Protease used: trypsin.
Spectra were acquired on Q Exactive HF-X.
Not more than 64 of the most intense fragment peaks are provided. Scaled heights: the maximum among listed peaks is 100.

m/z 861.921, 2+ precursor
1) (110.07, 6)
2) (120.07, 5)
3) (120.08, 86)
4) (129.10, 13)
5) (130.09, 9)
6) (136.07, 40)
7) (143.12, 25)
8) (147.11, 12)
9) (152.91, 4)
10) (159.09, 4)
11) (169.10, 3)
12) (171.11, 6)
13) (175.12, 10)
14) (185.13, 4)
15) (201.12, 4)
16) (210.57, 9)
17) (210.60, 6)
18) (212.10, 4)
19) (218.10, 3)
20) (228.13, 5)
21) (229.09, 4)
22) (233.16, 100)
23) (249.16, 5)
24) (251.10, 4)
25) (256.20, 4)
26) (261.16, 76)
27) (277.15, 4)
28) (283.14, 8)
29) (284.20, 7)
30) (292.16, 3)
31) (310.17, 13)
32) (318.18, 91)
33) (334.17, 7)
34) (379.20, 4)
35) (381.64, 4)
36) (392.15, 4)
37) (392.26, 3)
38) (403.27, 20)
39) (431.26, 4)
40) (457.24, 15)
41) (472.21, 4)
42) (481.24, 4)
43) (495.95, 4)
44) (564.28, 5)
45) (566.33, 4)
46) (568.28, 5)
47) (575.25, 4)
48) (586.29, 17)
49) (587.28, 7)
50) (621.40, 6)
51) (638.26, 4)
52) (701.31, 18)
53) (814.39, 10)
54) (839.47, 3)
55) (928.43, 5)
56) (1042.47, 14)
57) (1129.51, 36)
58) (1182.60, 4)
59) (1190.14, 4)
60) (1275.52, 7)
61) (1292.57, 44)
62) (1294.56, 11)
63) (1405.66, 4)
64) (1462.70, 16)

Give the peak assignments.
y1 (147.11), y2 (310.17), y3 (457.24), y4 (586.29), y5 (701.31), y6 (814.39), y7 (928.43), y8 (1042.47), y9 (1129.51), y10 (1292.57), y11 (1405.66), b2 (261.16), b3 (318.18), b4 (431.26), y1-H2O (129.10), y1-NH3 (130.09), y2-H2O (292.16), y4-H2O (568.28), a2 (233.16), a4 (403.27), internal-LG-CO (143.12), internal-LG (171.11), internal-NL (228.13), internal-NN (229.09), internal-IY-CO (249.16), internal-YS (251.10), internal-IY (277.15), internal-LGI (284.20), internal-GIY (334.17), internal-DEF (392.15), imm F (120.08), imm Y (136.07)

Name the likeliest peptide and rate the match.
FLGIYSNNLDEFYK - confident

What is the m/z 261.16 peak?
m/z 261.16 is b2: the first 2 residues (FL), charge 1+.

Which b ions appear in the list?
b2, b3 and b4.

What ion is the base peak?
You are looking at a2 at m/z 233.16, which corresponds to the first 2 residues (FL), charge 1+, minus CO.

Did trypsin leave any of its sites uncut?
None present.